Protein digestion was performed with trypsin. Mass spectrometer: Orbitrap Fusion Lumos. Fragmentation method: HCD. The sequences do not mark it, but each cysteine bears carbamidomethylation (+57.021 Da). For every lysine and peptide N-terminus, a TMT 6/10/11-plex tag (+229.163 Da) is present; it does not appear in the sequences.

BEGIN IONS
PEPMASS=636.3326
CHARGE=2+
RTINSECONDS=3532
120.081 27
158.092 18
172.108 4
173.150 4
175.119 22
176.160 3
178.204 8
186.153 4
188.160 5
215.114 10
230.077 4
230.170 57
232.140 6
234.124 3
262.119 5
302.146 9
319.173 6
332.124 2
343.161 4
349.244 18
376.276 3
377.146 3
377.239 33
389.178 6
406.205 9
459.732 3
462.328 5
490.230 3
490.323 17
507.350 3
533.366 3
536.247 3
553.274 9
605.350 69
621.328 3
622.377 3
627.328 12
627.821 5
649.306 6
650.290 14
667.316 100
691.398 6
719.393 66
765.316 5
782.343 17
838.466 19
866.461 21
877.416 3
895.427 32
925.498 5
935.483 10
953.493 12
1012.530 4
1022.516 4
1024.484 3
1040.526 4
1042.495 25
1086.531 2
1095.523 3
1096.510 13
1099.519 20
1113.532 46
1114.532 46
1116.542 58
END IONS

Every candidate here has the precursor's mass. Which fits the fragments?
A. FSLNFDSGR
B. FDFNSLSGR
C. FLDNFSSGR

Result: C, FLDNFSSGR.

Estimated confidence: confident
Identified fragments: [(667.316, "y6"), (605.350, "b3"), (719.393, "b4"), (230.170, "whole tag"), (377.239, "b1"), (895.427, "y8"), (120.081, "imm(F)"), (175.119, "y1"), (866.461, "b5"), (838.466, "a5"), (349.244, "a1"), (158.092, "y1-NH3"), (782.343, "y7"), (490.323, "b2"), (650.290, "y6-NH3"), (953.493, "b6"), (627.328, "precursor-H2O++"), (215.114, "y2-NH3"), (935.483, "b6-H2O"), (302.146, "y3-NH3"), (553.274, "y5"), (406.205, "y4"), (649.306, "y6-H2O"), (389.178, "y4-NH3"), (691.398, "a4"), (319.173, "y3"), (232.140, "y2"), (925.498, "a6"), (262.119, "internal NF"), (462.328, "a2"), (765.316, "y7-NH3"), (627.821, "precursor-NH3++"), (1040.526, "b7"), (343.161, "internal LDN"), (230.077, "internal DN"), (1022.516, "b7-H2O"), (1012.530, "a7"), (234.124, "internal NF-CO"), (377.146, "internal DNF"), (490.230, "internal LDNF"), (536.247, "y5-NH3"), (877.416, "y8-H2O")]